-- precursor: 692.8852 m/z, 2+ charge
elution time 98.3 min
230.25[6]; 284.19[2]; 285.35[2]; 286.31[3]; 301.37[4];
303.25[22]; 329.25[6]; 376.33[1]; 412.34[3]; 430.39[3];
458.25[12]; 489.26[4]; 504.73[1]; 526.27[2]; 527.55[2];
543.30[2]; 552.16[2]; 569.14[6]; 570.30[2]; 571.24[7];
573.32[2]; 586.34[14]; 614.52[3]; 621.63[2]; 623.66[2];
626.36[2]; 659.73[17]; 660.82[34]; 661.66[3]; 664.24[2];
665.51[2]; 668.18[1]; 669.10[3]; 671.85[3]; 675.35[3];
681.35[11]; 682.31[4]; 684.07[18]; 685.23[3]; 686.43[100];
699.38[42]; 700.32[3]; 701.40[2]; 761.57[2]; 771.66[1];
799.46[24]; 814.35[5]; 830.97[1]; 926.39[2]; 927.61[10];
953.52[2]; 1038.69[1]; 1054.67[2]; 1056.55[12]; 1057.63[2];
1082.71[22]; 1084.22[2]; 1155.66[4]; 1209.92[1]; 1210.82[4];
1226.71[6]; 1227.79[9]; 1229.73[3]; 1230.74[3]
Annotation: y2 +QR (303.25), y4 +GE (489.26), y5 +P (586.34), y6 +L (699.38), y7 +D (814.35), y8 +I (927.61), y9 +E (1056.55), b1 +[+229.1629]-V (329.25), b2 +E (458.25), b3 +I (571.24), b4 +D (686.43), b5 +L (799.46), b7 +PG (953.52), b8 +E (1082.71), y6-H2O (681.35), a1 (301.37), a2 (430.39), a3 (543.30), prec-H2O++ (684.07), y6 iso1 (700.32), y9 iso1 (1057.63)
Possible peptides:
* [+229.1629]-VEIDLPGEQR - 99%
Error: -0.2 ppm
Share of listed intensity explained: 67%
Organism: Paratrimastix pyriformis

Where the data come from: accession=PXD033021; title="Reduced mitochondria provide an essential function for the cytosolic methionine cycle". Species sampled: Paratrimastix pyriformis. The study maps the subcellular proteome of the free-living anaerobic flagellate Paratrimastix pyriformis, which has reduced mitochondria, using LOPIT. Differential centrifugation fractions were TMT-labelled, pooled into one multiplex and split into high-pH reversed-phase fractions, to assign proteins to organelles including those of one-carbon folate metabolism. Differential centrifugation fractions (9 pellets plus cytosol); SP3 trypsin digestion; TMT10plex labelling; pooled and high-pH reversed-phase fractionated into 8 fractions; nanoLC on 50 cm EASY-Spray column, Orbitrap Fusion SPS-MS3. Sample details: material: cells; tmt channels: differential centrifugation subcellular fractions (LOPIT). Peptides were generated by digestion with trypsin. Setup: Orbitrap Fusion, CID. Low-resolution MS/MS; allow 0.5 m/z on fragment masses.